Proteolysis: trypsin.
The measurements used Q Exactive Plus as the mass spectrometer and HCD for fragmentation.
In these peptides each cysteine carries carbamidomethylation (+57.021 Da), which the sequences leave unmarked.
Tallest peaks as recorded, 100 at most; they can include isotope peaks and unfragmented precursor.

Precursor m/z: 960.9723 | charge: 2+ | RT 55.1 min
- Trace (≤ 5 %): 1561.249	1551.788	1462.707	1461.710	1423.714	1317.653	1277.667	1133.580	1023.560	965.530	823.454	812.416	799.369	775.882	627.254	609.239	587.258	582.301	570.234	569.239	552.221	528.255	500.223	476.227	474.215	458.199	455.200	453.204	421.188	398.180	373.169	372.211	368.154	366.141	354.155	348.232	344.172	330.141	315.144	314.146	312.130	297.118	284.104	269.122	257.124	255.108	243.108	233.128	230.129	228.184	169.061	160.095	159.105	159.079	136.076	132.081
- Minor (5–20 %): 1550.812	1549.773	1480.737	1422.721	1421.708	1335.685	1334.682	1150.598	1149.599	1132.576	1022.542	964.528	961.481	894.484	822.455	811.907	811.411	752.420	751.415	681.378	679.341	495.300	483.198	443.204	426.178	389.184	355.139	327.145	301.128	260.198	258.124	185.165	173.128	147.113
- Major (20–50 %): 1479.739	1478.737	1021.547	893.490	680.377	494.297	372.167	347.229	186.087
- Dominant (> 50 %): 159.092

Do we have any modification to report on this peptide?
No modifications to list.

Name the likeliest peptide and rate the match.
ANWAGSGQQGAAAAWFSIK
P(correct): 0.98

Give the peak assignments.
147.113 = y(1), 159.092 = Imm-W, 160.095 = Imm-W M+1, 169.061 = b(2)-NH3, 186.087 = b(2), 230.129 = int(WA-CO), 257.124 = int(QQ), 258.124 = int(WA), 260.198 = y(2), 301.128 = int(NW), 314.146 = int(GQQ), 315.144 = int(WAG), 330.141 = int(GSGQ), 344.172 = a(3), 347.229 = y(3), 348.232 = y(3) M+1, 354.155 = b(3)-H2O, 355.139 = b(3)-NH3, 372.167 = b(3), 373.169 = b(3) M+1, 421.188 = int(WFS), 426.178 = b(4)-NH3, 443.204 = b(4), 476.227 = int(AAWF), 483.198 = b(5)-NH3, 494.297 = y(4), 495.300 = y(4) M+1, 500.223 = b(5), 569.239 = b(6)-H2O, 570.234 = b(6)-NH3, 587.258 = b(6), 627.254 = b(7)-NH3, 680.377 = y(5), 681.378 = y(5) M+1, 751.415 = y(6), 752.420 = y(6) M+1, 822.455 = y(7), 823.454 = y(7) M+1, 893.490 = y(8), 964.528 = y(9), 965.530 = y(9) M+1, 1021.547 = y(10), 1022.542 = y(10) M+1, 1132.576 = y(11)-NH3, 1133.580 = y(11)-NH3 M+1, 1149.599 = y(11), 1150.598 = y(11) M+1, 1277.667 = y(12), 1317.653 = y(13)-NH3, 1334.682 = y(13), 1335.685 = y(13) M+1, 1421.708 = y(14), 1422.721 = y(14) M+1, 1423.714 = y(14) M+2, 1461.710 = y(15)-NH3, 1462.707 = y(15)-NH3 M+1, 1478.737 = y(15), 1479.739 = y(15) M+1, 1480.737 = y(15) M+2, 1549.773 = y(16)